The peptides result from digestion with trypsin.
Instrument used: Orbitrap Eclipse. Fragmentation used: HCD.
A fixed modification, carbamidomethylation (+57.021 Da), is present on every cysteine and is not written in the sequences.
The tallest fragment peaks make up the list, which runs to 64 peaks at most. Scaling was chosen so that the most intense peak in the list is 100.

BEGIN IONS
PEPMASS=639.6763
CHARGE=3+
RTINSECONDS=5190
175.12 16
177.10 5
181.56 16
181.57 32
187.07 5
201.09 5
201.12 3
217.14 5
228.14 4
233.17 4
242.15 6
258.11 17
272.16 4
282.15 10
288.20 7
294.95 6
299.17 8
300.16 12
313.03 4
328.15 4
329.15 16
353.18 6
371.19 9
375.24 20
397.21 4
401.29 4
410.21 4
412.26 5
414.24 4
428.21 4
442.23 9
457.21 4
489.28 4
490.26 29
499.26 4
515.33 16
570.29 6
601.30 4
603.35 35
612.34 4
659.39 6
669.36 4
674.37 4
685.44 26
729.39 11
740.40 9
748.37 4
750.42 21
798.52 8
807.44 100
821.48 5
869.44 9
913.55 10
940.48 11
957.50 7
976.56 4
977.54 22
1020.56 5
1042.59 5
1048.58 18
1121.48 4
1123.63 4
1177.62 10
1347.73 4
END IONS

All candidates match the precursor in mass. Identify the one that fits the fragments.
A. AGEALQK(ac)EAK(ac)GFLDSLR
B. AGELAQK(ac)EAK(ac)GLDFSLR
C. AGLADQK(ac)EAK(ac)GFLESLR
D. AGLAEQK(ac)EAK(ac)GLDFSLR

The answer is AGEALQK(ac)EAK(ac)GFLDSLR, option A. How many b and y ions does each candidate match? 20 for A, 18 for B, 5 for C and 17 for D.

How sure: strong, 90%
Peak identities:
* 175.12 = y1
* 187.07 = internal GE
* 201.09 = internal EA
* 201.12 = internal SL
* 228.14 = internal K(ac)G
* 242.15 = internal LQ
* 258.11 = b3
* 272.16 = internal K(ac)E-CO
* 282.15 = internal K(ac)E-H2O
* 288.20 = y2
* 299.17 = internal QK(ac)
* 300.16 = internal K(ac)E
* 329.15 = b4
* 353.18 = internal K(ac)EA-H2O
* 371.19 = internal K(ac)EA
* 375.24 = y3
* 410.21 = internal QK(ac)E-H2O
* 412.26 = internal LQK(ac)
* 414.24 = a5
* 428.21 = internal QK(ac)E
* 442.23 = b5
* 489.28 = y8(2+)
* 490.26 = y4
* 499.26 = internal QK(ac)EA
* 570.29 = b6
* 603.35 = y5
* 674.37 = y11(2+)
* 729.39 = y12-H2O(2+)
* 740.40 = b7
* 750.42 = y6
* 807.44 = y7
* 869.44 = b8
* 940.48 = b9
* 977.54 = y8
* 1048.58 = y9
* 1177.62 = y10
* 1347.73 = y11